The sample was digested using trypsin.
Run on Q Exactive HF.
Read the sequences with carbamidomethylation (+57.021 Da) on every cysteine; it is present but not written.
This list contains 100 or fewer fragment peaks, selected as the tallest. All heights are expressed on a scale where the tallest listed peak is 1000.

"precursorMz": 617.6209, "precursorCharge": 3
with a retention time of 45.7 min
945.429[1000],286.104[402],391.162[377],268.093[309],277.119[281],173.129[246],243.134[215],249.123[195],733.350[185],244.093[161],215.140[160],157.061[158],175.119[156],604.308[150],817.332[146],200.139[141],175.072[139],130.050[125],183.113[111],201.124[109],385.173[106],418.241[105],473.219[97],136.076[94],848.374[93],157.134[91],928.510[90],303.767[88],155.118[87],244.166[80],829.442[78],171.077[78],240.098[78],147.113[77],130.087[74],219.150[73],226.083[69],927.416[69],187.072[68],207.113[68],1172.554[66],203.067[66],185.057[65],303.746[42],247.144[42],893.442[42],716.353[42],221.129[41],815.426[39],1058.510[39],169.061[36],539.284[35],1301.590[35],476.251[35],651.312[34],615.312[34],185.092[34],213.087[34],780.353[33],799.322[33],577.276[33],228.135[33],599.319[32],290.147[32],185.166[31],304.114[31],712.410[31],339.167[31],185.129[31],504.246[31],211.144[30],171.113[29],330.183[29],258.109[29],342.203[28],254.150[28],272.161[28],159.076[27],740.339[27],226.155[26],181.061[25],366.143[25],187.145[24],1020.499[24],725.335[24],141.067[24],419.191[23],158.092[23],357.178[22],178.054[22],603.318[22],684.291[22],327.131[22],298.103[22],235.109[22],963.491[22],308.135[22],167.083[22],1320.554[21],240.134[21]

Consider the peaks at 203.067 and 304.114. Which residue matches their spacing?
The gap comes to 101.047. The residue that fits is threonine (T), residue mass 101.048.

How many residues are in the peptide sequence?
Number of residues: 16.

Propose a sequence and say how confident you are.
1) DSTVFENLPDEADRDK (99%)

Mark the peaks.
- y1 +K, 147.113
- y3 +RD, 418.241
- y5 +AD, 604.308
- y6 +E, 733.350
- y7 +D, 848.374
- y8 +P, 945.429
- y8++, 473.219
- y9 +L, 1058.510
- y10 +N, 1172.554
- y11 +E, 1301.590
- b2 +DS, 203.067
- b3 +T, 304.114
- y1-NH3, 130.087
- y8-H2O, 927.416
- b2-H2O, 185.057
- b3-H2O, 286.104
- b4-H2O, 385.173
- a2, 175.072
- int(ENL-H2O), 339.167
- int(ENL), 357.178
- int(FEN), 391.162
- int(FENL), 504.246

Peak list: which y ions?
y1, y3, y5, y6, y7, y8, y9, y10 and y11.